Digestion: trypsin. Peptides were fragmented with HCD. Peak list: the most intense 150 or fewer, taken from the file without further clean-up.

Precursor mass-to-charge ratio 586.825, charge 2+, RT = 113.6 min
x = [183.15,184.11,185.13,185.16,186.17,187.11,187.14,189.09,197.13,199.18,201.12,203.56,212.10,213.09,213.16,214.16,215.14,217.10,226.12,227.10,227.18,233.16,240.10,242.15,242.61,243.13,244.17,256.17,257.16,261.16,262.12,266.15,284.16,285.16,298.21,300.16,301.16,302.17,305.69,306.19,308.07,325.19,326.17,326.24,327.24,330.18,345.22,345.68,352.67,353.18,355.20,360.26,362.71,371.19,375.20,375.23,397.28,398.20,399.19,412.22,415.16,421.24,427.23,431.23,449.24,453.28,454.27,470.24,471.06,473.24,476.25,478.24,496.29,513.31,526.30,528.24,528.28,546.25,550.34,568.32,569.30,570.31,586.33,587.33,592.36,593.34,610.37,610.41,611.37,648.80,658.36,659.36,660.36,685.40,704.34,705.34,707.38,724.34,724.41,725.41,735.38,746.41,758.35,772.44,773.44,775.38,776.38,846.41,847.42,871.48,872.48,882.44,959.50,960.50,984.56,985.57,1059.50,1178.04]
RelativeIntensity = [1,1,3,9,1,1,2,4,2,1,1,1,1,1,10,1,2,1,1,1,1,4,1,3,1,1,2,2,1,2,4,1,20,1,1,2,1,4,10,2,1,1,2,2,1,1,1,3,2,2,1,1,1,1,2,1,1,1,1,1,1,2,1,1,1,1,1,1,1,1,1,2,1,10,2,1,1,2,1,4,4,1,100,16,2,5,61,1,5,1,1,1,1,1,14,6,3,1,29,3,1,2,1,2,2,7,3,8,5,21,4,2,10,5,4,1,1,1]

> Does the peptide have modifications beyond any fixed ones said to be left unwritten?
The answer is no.

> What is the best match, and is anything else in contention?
{"STLFNPPAGLR": "99%"}

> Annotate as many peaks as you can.
int NP-CO: 184.11
int TL-CO: 187.14
b2: 189.09
int TL-H2O: 197.13
int NP: 212.10
int TL: 215.14
int PAG: 226.12
int LF-CO: 233.16
int AGL: 242.15
y5^2+: 257.16
int LF: 261.16
int FN: 262.12
int PPA: 266.15
b3-H2O: 284.16
b3-H2O isotope: 285.16
b3: 302.17
y6^2+: 305.69
y6^2+ isotope: 306.19
y3: 345.22
y7^2+: 362.71
int LFN: 375.20
a4: 421.24
b4-H2O: 431.23
b4: 449.24
int TLFN: 476.25
y5-NH3: 496.29
y5: 513.31
b5-NH3: 546.25
y6-NH3: 593.34
y6: 610.37
y6 isotope: 611.37
y7-NH3: 707.38
y7: 724.41
y7 isotope: 725.41
y8: 871.48
y8 isotope: 872.48
y9: 984.56
y9 isotope: 985.57

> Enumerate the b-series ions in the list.
b2, b3 and b4.

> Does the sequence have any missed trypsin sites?
It has none.